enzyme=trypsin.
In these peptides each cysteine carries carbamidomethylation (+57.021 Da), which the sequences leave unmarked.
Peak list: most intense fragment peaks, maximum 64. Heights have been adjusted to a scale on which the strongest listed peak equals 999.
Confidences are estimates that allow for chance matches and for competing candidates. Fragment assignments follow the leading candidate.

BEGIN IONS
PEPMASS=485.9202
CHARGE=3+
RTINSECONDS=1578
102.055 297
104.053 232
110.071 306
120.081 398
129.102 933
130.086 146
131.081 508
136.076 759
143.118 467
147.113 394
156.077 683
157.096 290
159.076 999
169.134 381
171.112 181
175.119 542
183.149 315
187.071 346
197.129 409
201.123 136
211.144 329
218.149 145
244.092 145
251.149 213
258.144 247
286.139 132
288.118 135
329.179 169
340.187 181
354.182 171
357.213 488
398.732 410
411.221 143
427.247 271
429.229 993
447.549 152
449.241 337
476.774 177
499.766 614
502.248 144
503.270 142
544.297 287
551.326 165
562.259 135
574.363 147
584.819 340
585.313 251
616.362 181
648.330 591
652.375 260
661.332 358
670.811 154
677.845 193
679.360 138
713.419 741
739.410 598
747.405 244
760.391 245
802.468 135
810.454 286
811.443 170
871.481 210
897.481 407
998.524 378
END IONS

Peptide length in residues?
The peptide is 14 residues long.

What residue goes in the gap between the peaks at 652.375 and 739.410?
Delta = 87.035; match: serine (S) (residue mass 87.032).

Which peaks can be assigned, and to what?
m/z 175.119: y1+ +R
m/z 551.326: y4+ +FTK
m/z 652.375: y5+ +T
m/z 739.410: y6+ +S
m/z 810.454: y7+ +A
m/z 897.481: y8+ +S
m/z 449.241: y8++
m/z 998.524: y9+ +T
m/z 499.766: y9++
m/z 584.819: y11++ +GL
m/z 677.845: y13++ +GE
m/z 159.076: b2+ +TG
m/z 288.118: b3+ +E
m/z 131.081: a2+
m/z 244.092: int GEG
m/z 102.055: imm(E)
m/z 120.081: imm(F)

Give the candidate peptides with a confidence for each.
1. TGEGLTSASTFTKR (secure, 99%)

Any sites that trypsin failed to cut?
No cut occurred after K13, so the count is 1.

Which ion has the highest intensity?
m/z 159.076 is identified as b2+, representing the first 2 residues (TG), charge 1+.